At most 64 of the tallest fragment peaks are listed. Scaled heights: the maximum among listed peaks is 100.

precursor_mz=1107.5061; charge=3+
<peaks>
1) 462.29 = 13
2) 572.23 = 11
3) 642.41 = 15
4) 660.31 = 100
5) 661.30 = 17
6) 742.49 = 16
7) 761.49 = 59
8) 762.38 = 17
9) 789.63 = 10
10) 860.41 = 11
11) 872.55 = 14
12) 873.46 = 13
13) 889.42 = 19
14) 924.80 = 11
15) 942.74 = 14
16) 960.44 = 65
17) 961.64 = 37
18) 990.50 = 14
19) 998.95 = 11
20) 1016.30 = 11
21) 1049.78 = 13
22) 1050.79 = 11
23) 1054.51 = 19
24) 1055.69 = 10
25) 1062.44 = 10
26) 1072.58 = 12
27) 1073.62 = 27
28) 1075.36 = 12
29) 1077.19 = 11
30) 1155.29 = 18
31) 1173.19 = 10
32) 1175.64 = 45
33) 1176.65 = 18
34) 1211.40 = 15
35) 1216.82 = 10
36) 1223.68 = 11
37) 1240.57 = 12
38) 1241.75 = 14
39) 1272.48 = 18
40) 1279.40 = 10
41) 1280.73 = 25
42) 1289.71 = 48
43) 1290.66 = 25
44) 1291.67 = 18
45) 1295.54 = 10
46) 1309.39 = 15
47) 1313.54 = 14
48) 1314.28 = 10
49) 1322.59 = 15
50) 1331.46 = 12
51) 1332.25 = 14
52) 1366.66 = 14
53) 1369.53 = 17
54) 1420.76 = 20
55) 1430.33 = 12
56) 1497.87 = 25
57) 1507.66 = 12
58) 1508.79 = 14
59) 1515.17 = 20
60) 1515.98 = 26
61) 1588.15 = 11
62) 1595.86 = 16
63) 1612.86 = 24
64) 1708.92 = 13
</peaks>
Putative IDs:
#1 YKPTVFFGNWENENSSMNSQAQTPTWEK [99%]
Mods: none
Monoisotopic mass: 3319.4880 Da
Precursor mass error: +2.5 ppm
Matched intensity: 61%
Cleavages seen: 17 of 27
Taxon: Mesomycoplasma hyopneumoniae
Precursor neutral mass: 3319.496 Da
Termini: one end was not made by the enzyme
Order not fixed by the main ion series: Y1-K2, P3-V5, F6-N9, N14-S15, S19-Q20, P24-T25, W26-E27
Explained peaks: y5 = 660.31 | y8 = 960.44 | y6 = 761.49 | y11 = 1289.71 | y10 = 1175.64 | b18++ = 1073.62 | y11 isotope = 1290.66 | b22++ = 1280.73 | b13 = 1612.86 | y26++ = 1515.17 | y12 = 1420.76 | b9 = 1054.51 | y7 = 889.42 | y10 isotope = 1176.65 | y6 isotope = 762.38 | y5 isotope = 661.30 | b11 = 1369.53 | b12++ = 742.49 | y5-H2O = 642.41 | y23++ = 1366.66 | y3 = 462.29 | y15 = 1708.92 | b10 = 1240.57 | b23++ = 1331.46 | b25++ = 1430.33 | y13 = 1507.66 | b10-NH3 = 1223.68 | b27++ = 1588.15 | b5-NH3 = 572.23 | b21++ = 1216.82 | b9 isotope = 1055.69

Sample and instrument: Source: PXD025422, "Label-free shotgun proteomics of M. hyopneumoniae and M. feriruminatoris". Species in the dataset: Mesomycoplasma hyopneumoniae 232 and Mycoplasma feriruminatoris. Sample conditions: strain: 232; material: cells; medium: Hayflick medium without glucose with 0.5% sodium pyruvate; time: 48 h growth. Digested with trypsin. MS/MS on LTQ Orbitrap Velos, fragmentation by CID. Expect fragment mass errors of up to 0.5 m/z.